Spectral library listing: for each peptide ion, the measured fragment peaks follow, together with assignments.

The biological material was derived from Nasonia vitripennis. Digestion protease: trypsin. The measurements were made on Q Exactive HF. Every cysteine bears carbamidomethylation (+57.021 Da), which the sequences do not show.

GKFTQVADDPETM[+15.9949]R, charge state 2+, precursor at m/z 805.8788
129.102 100
143.082 14
169.133 19
175.118 16 y1
186.123 36 b2
333.191 13 b3
527.786 11
585.297 63 y5-CH4SO
649.296 71 y5
752.364 12
764.319 13 y6
764.869 12
773.873 45 precursor-CH4SO²⁺
879.345 15 y7
886.385 18 y8-CH4SO
950.387 53 y8
962.454 35 b9
1049.447 21 y9
1214.565 18 y11-CH4SO
ID confidence: 0.99

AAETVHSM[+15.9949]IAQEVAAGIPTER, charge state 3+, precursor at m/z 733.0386
171.113 14
173.128 11
175.119 31 y1
199.108 12
199.181 12
201.123 12
213.087 12
228.170 15
231.098 12
241.081 27
246.156 12
247.075 17
258.108 13
259.092 18
299.172 12 y5-H2O²⁺
357.217 14
362.100 26
370.125 12
375.197 16
399.225 14
400.230 57
490.225 16
502.261 40 y4
513.317 16
551.761 45
578.276 16 b11²⁺
583.377 13
615.341 11 y5
642.796 27 b12²⁺
672.364 80 y6
676.301 48
683.425 52
683.908 12
743.406 50 y7
744.419 17
774.915 13
785.443 29
799.468 22
805.345 100
811.478 37
814.445 66 y8
825.851 12
873.441 11
882.516 74
882.867 12
904.413 43
913.515 19 y9
956.439 27 b9
957.428 15
983.466 14
995.602 36
1005.470 31
1006.457 22
1027.486 27 b10
1042.537 13 y10
1065.675 19
1079.551 24
1080.549 35
1102.517 55
1108.690 25
1217.542 17
1237.729 43
1284.584 15 b12
1332.567 12
ID confidence: 0.99

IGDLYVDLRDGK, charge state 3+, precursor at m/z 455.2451
110.071 7
120.081 100
129.102 63 y1-H2O
130.064 13
130.086 19 y1-NH3
131.081 7
136.075 83 imm Y
143.117 30 a2
147.113 31 y1
159.091 7
171.112 26 b2
173.128 14
175.119 32
183.112 12
185.165 52
187.107 62 y2-NH3
199.180 6
200.139 34
201.123 39 internal DL-CO
204.133 41 y2
212.101 13
213.159 20
215.101 6 internal VD
228.134 7
229.117 13 internal DL
233.164 41
235.143 18
249.157 20 internal LY-CO
277.153 7 internal LY
286.139 70 b3
294.674 19 y5²⁺
321.188 20
331.207 13
338.182 18
401.722 13 y7²⁺
421.204 7
430.276 12
449.201 12 internal GDLY
475.258 7 y4
483.256 36 y8²⁺
500.245 50 internal DLRD
539.793 17 y9²⁺
544.318 16
565.312 16
581.293 6
582.294 15
588.345 59 y5
597.309 7 y10²⁺
613.328 59
625.821 51 y11²⁺
641.372 57
649.300 41
675.350 6
680.389 17
692.367 13
693.373 31
695.377 40
703.372 83 y6
726.417 23
762.375 17
796.366 7
802.437 86 y7
965.506 45 y8
1047.500 12
ID confidence: 0.99